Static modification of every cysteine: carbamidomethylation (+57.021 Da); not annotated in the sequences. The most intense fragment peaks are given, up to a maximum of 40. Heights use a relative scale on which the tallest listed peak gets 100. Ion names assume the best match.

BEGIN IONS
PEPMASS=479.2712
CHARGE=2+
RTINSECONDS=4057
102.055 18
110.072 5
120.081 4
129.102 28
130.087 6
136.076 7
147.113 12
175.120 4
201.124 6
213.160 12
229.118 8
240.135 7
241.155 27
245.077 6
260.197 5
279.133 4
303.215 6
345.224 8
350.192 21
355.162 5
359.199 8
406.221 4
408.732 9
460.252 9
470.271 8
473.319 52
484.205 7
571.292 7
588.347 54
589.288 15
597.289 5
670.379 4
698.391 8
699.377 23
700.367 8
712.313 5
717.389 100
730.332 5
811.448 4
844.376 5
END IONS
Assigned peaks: y1 +K (147.113), y2 +R (303.215), y4 +GI (473.319), y5 +D (588.347), y6 +E (717.389), y6++ (359.199), y7++ +V (408.732), b2 +[Formyl]-LV (241.155), b7++ (406.221), y1-H2O (129.102), y1-NH3 (130.087), y6-H2O (699.377), y6-NH3 (700.367), y6-H2O++ (350.192), a2 (213.160), precursor-H2O++ (470.271), internal-VE-CO (201.124), internal-VE (229.118), internal-ED (245.077), immonium E (102.055)
Candidates, best first:
1. [Formyl]-LVEDGIRK [fair]
Neutral mass: 956.528 Da

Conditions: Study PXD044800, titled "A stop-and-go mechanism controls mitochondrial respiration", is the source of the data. Sample source (organism): Saccharomyces cerevisiae. Experimental condition: material: mitochondria. Digestion protease: trypsin. Acquisition instrument: Orbitrap Exploris 480.